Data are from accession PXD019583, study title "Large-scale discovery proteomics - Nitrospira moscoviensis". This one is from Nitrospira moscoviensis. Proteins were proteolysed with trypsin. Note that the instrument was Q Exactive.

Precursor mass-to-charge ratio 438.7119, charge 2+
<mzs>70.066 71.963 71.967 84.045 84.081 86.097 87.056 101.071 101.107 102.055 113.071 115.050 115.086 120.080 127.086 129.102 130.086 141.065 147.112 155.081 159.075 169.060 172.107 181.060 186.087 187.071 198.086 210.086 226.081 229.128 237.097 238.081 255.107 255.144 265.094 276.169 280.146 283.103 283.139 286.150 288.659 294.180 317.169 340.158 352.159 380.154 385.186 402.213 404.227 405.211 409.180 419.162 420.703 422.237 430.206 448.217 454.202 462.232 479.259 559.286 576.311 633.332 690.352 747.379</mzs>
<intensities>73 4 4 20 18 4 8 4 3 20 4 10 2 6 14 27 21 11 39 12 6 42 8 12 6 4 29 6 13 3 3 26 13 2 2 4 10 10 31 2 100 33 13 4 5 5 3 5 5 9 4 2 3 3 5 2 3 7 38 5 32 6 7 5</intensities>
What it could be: {"EGGGPGQFK": "99%"}
Formula: C38H57N11O13
Calculated monoisotopic mass: 875.4137 Da
Mass error: -5.1 ppm
Intensity explained: 80%
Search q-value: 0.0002
Interpreted peaks: 288.659 y5 2+; 70.066 immonium P; 169.060 b2-H2O; 147.112 y1; 479.259 y4; 294.180 y2; 576.311 y5; 283.139 internal PGQ; 129.102 y1-H2O; 130.086 y1-NH3; 102.055 a1; 84.045 immonium E-H2O; 84.081 immonium K-NH3; 127.086 internal GP-CO; 317.169 y6 2+; 226.081 b3-H2O; 155.081 internal GP; 115.050 internal GG; 280.146 y5-NH3 2+; 283.103 b4-H2O; 405.211 y3-NH3; 87.056 internal GG-CO; 690.352 y7; 462.232 y4-NH3; 186.087 internal GQ; 159.075 a2; 120.080 immonium F; 633.332 y6; 404.227 y3-H2O; 380.154 b5-H2O; 559.286 y5-NH3; 747.379 y8; 430.206 internal PGQF; 101.071 immonium Q; 276.169 y2-H2O; 340.158 internal GPGQ; 187.071 b2; 422.237 y3; 101.107 immonium K